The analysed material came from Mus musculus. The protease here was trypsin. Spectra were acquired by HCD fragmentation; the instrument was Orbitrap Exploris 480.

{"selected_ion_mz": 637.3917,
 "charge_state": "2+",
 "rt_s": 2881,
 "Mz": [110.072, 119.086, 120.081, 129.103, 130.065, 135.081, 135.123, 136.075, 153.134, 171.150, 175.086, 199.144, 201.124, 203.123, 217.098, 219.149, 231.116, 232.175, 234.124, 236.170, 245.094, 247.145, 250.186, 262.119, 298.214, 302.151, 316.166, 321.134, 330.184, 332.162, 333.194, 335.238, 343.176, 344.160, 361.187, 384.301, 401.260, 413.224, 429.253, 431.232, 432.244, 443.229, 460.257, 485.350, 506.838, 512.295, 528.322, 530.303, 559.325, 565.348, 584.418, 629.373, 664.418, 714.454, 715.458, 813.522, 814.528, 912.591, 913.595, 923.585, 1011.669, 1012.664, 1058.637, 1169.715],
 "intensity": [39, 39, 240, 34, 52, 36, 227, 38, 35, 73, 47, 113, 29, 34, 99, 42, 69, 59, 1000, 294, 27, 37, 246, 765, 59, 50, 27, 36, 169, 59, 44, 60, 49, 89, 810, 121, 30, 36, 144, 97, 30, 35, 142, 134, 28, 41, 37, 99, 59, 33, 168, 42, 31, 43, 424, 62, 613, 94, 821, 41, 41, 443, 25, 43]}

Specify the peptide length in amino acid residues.
Residues: 11.

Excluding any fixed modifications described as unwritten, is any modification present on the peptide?
Yes. Reportable: a heavy SILAC label on K9 and a heavy SILAC label on K11.

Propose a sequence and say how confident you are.
NFVVVMVTK[+6.0201]PK[+6.0201] [99%]

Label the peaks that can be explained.
y1 at 153.134 | y2 at 250.186 | y3 at 384.301 | y4 at 485.350 | y5 at 584.418 | y6 at 715.458 | y7 at 814.528 | y8 at 913.595 | y9 at 1012.664 | y9 2+ at 506.838 | b2 at 262.119 | b3 at 361.187 | b4 at 460.257 | b5 at 559.325 | y1-H2O at 135.123 | y2-H2O at 232.175 | b2-NH3 at 245.094 | b3-H2O at 343.176 | b3-NH3 at 344.160 | b4-NH3 at 443.229 | a2 at 234.124 | a3 at 333.194 | int. VV-CO at 171.150 | int. VV at 199.144 | int. VT at 201.124 | int. VM-CO at 203.123 | int. FV-CO at 219.149 | int. VM at 231.116 | int. TK[+6.0201] at 236.170 | int. FV at 247.145 | int. VVV at 298.214 | int. VVM at 330.184 | int. MVT at 332.162 | int. VTK[+6.0201] at 335.238 | int. VVVM at 429.253 | int. VMVT at 431.232 | F immonium at 120.081